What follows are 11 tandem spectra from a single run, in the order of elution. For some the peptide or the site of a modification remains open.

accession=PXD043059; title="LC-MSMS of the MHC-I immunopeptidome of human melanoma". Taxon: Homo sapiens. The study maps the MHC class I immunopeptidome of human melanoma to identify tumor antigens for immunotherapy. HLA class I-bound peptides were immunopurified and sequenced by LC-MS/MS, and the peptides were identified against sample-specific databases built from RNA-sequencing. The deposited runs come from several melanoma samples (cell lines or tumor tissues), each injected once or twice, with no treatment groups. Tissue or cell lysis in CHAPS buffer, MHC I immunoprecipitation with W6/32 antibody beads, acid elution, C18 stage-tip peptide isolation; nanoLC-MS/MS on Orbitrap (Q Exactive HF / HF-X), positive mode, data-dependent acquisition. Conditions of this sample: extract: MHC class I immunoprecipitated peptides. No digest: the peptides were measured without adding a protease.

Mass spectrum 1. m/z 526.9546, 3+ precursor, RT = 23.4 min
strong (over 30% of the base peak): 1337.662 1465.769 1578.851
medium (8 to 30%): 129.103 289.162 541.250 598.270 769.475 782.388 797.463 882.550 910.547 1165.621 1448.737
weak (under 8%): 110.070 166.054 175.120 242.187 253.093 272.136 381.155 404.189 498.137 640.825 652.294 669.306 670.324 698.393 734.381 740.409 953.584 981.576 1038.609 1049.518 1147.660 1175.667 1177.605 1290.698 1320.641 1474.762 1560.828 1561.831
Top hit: LKGDRAGVLAGHDNR (confidence 0.99)
Theoretical neutral mass: 1577.8386 Da
Organism: Homo sapiens
Peak labels: 110.070 (H immonium), 175.120 (y1), 242.187 (b2), 253.093 (HD internal), 272.136 (y2-17), 289.162 (y2), 381.155 (AGHD internal), 404.189 (y3), 541.250 (y4), 598.270 (y5), 640.825 (y12^2), 669.306 (y6), 698.393 (b7), 782.388 (y7), 797.463 (b8), 882.550 (a9), 910.547 (b9), 953.584 (a10), 981.576 (b10), 1038.609 (b11), 1165.621 (y11), 1175.667 (b12), 1290.698 (b13), 1320.641 (y13-17), 1337.662 (y13), 1448.737 (y14-17), 1465.769 (y14), 1578.851 (precursor)

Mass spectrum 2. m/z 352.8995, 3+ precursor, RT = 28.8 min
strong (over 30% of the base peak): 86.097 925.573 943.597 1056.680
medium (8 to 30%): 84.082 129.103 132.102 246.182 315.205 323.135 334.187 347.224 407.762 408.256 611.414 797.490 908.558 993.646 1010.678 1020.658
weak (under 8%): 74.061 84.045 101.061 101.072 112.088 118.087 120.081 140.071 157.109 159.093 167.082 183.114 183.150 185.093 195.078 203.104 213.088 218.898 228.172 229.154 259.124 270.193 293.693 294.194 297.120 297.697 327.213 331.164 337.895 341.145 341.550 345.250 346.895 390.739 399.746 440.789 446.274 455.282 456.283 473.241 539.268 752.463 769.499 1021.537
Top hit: RLGKRWKL (confidence 0.75)
Peak labels: 84.082 (K-17 immonium), 86.097 (L/I immonium), 112.088 (R-17 immonium), 132.102 (y1), 159.093 (W immonium), 270.193 (b2), 297.697 (b5-17^2), 327.213 (b3), 346.895 (precursor-18^3), 347.224 (precursor-17^3), 390.739 (b6-17^2), 446.274 (y3), 611.414 (b5), 769.499 (a6), 797.490 (b6), 908.558 (b7-17), 925.573 (b7), 1056.680 (precursor)

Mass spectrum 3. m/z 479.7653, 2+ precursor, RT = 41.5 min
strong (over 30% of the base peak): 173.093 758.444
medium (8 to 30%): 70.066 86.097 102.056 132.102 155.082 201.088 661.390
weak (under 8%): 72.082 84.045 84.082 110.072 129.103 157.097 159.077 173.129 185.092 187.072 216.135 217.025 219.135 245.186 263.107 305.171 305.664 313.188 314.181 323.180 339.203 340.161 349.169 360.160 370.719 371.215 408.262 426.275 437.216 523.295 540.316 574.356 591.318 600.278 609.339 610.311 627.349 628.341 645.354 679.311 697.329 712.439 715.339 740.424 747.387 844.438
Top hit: AEPSKLNSI (confidence 0.90)
Theoretical neutral mass: 957.5131 Da
Organism: Homo sapiens
Peak labels: 70.066 (P immonium), 84.045 (E-18 immonium), 84.082 (K-17 immonium), 86.097 (L/I immonium), 102.056 (E immonium), 132.102 (y1), 157.097 (PS-28 internal), 173.093 (a2), 185.092 (PS internal), 201.088 (b2), 216.135 (SK internal), 219.135 (y2), 313.188 (PSK internal), 370.719 (y7-18^2), 371.215 (y7-17^2), 426.275 (PSKL internal), 540.316 (PSKLN internal), 574.356 (y5), 627.349 (PSKLNS internal), 661.390 (y6), 758.444 (y7)

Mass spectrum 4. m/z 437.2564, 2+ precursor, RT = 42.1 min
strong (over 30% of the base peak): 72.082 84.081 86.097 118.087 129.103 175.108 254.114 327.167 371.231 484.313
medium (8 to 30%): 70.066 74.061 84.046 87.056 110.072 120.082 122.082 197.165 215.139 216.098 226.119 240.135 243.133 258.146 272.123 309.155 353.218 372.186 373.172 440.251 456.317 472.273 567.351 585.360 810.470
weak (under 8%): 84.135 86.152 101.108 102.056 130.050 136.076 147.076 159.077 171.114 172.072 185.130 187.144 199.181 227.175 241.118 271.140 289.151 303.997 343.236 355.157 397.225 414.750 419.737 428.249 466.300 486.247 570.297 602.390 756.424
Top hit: KEIITNGV (confidence 0.95)
Theoretical neutral mass: 872.4967 Da
Organism: Homo sapiens
Peak labels: 72.082 (V immonium), 74.061 (T immonium), 84.046 (E-18 immonium), 84.081 (K-17 immonium), 86.097 (L/I immonium), 87.056 (N immonium), 101.108 (a1), 102.056 (E immonium), 118.087 (y1), 172.072 (NG internal), 175.108 (y2), 187.144 (IT-28 internal), 199.181 (II-28 internal), 215.139 (IT internal), 216.098 (TN internal), 227.175 (II internal), 240.135 (b2-18), 241.118 (b2-17), 243.133 (EI internal), 258.146 (b2), 271.140 (y3-18), 272.123 (y3-17), 289.151 (y3), 343.236 (a3), 353.218 (b3-18), 371.231 (b3), 372.186 (y4-18), 373.172 (y4-17), 428.249 (precursor-18^2), 456.317 (a4), 466.300 (b4-18), 484.313 (b4), 567.351 (b5-18), 585.360 (b5), 756.424 (b7)

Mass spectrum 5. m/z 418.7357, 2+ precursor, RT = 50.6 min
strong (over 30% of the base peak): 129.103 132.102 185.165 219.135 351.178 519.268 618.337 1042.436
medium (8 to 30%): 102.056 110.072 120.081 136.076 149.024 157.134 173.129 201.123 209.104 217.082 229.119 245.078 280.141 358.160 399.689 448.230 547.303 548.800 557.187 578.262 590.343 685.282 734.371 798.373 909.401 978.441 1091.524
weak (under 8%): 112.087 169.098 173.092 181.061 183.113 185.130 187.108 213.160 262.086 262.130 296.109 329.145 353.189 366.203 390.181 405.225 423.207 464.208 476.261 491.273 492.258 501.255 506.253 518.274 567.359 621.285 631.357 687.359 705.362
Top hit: HAAAPAVSL (confidence 0.98)
Theoretical neutral mass: 835.4552 Da
Organism: Homo sapiens
Peak labels: 110.072 (H immonium), 132.102 (y1), 169.098 (AP internal), 187.108 (VS internal), 201.123 (y2-18), 209.104 (b2), 219.135 (y2), 262.130 (b3-18), 280.141 (b3), 351.178 (b4), 353.189 (b8^2), 448.230 (b5), 491.273 (a6), 501.255 (b6-18), 519.268 (b6), 590.343 (a7), 618.337 (b7), 687.359 (b8-18), 705.362 (b8)

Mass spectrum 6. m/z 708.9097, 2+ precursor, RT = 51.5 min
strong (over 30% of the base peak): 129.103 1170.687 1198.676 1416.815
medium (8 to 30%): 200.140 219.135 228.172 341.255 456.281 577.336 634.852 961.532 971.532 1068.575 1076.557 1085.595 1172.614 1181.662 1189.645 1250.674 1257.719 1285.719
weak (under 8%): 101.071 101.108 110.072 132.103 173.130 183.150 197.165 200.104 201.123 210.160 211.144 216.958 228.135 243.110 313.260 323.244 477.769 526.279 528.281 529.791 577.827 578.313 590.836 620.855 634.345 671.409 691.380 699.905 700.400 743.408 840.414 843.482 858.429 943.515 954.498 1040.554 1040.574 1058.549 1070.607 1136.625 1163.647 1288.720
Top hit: KVLDSKTAQNLSI (confidence 0.99)
Theoretical neutral mass: 1415.7984 Da
Organism: Homo sapiens
Peak labels: 101.071 (Q immonium), 101.108 (a1), 132.103 (y1), 200.104 (AQ internal), 200.140 (NL-28 internal), 201.123 (y2-18), 210.160 (b2-18), 211.144 (b2-17), 219.135 (y2), 228.135 (NL internal), 228.172 (b2), 243.110 (QN internal), 313.260 (a3), 323.244 (b3-18), 341.255 (b3), 456.281 (b4), 477.769 (b9-17^2), 526.279 (b5-17), 590.836 (b11-18^2), 634.345 (b12-18^2), 634.852 (b12-17^2), 671.409 (b6), 699.905 (precursor-18^2), 700.400 (precursor-17^2), 843.482 (b8), 943.515 (y9-18), 961.532 (y9), 1058.549 (y10-18), 1068.575 (b10-17), 1076.557 (y10), 1085.595 (b10), 1170.687 (a11), 1172.614 (y11-17), 1181.662 (b11-17), 1189.645 (y11), 1198.676 (b11), 1257.719 (a12), 1285.719 (b12), 1288.720 (y12), 1416.815 (precursor)

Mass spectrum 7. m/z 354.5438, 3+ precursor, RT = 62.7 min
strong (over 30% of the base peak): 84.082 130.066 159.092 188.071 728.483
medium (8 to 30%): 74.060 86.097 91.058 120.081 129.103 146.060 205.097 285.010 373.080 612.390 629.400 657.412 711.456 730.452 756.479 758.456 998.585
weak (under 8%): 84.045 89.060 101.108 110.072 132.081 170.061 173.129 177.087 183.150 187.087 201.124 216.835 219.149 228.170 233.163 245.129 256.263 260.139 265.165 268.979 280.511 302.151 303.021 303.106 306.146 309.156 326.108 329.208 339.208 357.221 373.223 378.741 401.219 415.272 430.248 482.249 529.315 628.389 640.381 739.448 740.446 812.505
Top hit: KVKGPFVTW (confidence 0.90)
Theoretical neutral mass: 1060.6070 Da
Organism: Homo sapiens
Peak labels: 74.060 (T immonium), 84.082 (K-17 immonium), 101.108 (a1), 120.081 (F immonium), 159.092 (W immonium), 187.087 (y1-18), 205.097 (y1), 228.170 (b2), 306.146 (y2), 329.208 (b6^2), 378.741 (b7^2), 640.381 (b6-17), 657.412 (b6), 728.483 (a7), 739.448 (b7-17), 756.479 (b7)

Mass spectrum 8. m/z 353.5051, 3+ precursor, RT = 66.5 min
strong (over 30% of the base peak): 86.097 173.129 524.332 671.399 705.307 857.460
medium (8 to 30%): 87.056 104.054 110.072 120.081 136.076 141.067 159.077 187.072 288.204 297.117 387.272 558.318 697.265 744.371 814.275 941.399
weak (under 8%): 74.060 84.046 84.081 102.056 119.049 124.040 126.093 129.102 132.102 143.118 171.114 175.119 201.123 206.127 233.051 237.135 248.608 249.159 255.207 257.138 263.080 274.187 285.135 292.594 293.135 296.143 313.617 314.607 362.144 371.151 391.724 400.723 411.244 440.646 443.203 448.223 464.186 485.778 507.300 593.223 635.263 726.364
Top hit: unidentified

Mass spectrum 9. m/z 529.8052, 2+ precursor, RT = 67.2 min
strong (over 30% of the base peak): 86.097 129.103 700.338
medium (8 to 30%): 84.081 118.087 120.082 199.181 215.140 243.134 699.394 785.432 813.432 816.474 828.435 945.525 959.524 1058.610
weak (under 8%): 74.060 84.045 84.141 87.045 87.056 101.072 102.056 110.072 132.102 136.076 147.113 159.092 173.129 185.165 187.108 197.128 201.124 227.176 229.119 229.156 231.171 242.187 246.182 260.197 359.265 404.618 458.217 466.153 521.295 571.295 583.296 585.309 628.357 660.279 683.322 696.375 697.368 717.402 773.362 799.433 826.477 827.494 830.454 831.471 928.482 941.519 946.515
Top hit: LEWRDLKV (confidence 0.95)
Theoretical neutral mass: 1057.5920 Da
Organism: Homo sapiens
Peak labels: 84.045 (E-18 immonium), 84.081 (K-17 immonium), 86.097 (L/I immonium), 102.056 (E immonium), 118.087 (y1), 159.092 (W immonium), 201.124 (DL-28 internal), 215.140 (a2), 229.119 (DL internal), 229.156 (y2-17), 242.187 (LK internal), 243.134 (b2), 246.182 (y2), 359.265 (y3), 458.217 (WRD internal), 521.295 (precursor-17^2), 571.295 (WRDL internal), 585.309 (b4), 683.322 (b5-17), 700.338 (b5), 785.432 (a6), 799.433 (y6-17), 813.432 (b6), 816.474 (y6), 928.482 (y7-17), 941.519 (b7), 945.525 (y7)

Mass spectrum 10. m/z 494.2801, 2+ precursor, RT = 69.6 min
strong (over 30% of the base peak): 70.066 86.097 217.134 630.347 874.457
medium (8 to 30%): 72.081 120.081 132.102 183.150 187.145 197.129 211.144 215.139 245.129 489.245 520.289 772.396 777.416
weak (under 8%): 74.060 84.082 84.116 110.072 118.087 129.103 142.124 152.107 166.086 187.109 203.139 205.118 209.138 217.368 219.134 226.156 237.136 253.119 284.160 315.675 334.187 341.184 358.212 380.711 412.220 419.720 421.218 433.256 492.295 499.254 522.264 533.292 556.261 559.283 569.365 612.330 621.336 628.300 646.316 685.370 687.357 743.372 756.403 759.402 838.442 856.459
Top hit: LPFPKDASL (confidence 0.90); alternatively PLFPGKSEI (confidence 0.05)
The fragments do not clearly separate these candidates.
Theoretical neutral mass: 986.5437 Da
Organism: Homo sapiens
Peak labels for the leading candidate: 70.066 (P immonium), 84.082 (K-17 immonium), 86.097 (L/I immonium), 120.081 (F immonium), 132.102 (y1), 183.150 (a2), 211.144 (b2), 217.134 (PF-28 internal), 219.134 (y2), 226.156 (PK internal), 245.129 (PF internal), 315.675 (y6^2), 341.184 (b6-17^2), 358.212 (b3), 412.220 (PKDA internal), 499.254 (PKDAS internal), 533.292 (y5), 612.330 (y6-18), 630.347 (y6), 759.402 (y7-18), 777.416 (y7), 838.442 (b8-18), 856.459 (b8), 874.457 (y8)

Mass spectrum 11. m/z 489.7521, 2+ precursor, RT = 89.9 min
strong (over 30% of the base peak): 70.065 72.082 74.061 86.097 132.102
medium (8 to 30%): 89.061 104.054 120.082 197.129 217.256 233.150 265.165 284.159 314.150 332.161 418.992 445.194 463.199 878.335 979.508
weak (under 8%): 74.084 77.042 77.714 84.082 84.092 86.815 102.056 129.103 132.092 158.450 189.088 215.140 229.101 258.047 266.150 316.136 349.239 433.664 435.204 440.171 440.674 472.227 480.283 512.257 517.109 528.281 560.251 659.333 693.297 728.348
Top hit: MPSFPVSTL (confidence 0.98)
Theoretical neutral mass: 977.4892 Da
Organism: Homo sapiens
Peak labels: 70.065 (P immonium), 72.082 (V immonium), 74.061 (T immonium), 86.097 (L/I immonium), 104.054 (M immonium), 120.082 (F immonium), 132.102 (y1), 189.088 (ST internal), 197.129 (PV internal), 215.140 (y2-18), 229.101 (b2), 233.150 (y2), 266.150 (PVS-18 internal), 284.159 (PVS internal), 314.150 (PSF-18 internal), 316.136 (b3), 332.161 (PSF internal), 435.204 (a4), 445.194 (b4-18), 463.199 (b4), 528.281 (PSFPV internal), 560.251 (b5), 659.333 (b6), 728.348 (b7-18)